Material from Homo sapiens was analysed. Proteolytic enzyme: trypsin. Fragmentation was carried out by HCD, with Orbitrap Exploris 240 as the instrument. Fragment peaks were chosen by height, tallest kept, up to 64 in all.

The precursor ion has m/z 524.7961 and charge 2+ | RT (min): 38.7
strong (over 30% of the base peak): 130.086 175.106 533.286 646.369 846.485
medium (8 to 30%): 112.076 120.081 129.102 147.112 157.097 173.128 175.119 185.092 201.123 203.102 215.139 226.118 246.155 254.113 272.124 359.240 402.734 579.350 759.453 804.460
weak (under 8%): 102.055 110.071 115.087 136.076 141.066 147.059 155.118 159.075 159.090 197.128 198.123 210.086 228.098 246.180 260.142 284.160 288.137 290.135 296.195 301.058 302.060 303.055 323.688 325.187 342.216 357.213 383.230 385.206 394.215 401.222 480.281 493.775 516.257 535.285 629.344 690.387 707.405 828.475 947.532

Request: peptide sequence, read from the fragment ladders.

The uncharged mass of the precursor at m/z 524.7961 (2+) is 1047.578 Da.

y ions, from the C-terminus, starting at water plus a proton (19.018):
y1 175.119: +156.101 = R
y2 246.155: +71.036 = A
y3 359.240: +113.085 = L/I
y ion 533.286: +174.046 = perhaps S + S
y ion 646.369: +113.083 = L/I
y ion 759.453: +113.084 = L/I
y ion 846.485: +87.032 = S
y ion 947.532: +101.047 = T
The whole peptide (MH+) lies 101.05 above the last y ion, matching T

The b series is read from the N-terminus and starts from a proton (1.007):
b2 203.102: +202.095 = maybe A + M, or T + T; order not shown
b3 290.135: +87.033 = S

Partial sequence: TTSLL{174.046}LAR. Leu and Ile weigh the same, so both are written L.

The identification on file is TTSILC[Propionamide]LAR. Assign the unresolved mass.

The gap of 174.046 is C[Propionamide], calculated 174.046.
Calculated mass 1047.575 Da; observed 1047.578 Da.

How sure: strong
Annotation:
y1 175.119
y2 246.155
y3 359.240
y4 533.286
y5 646.369
y5++ 323.688
y6 759.453
y7 846.485
y8 947.532
b2 203.102
b3 290.135
y3-NH3 342.216
y4-NH3 516.257
y5-NH3 629.344
y7-H2O 828.475
b2-H2O 185.092
b3-H2O 272.124
b4-H2O 385.206
a2 175.106
int. SI-CO 173.128
int. SI 201.123
int. LC[Propionamide]-CO 260.142
int. LC[Propionamide] 288.137
int. ILC[Propionamide] 401.222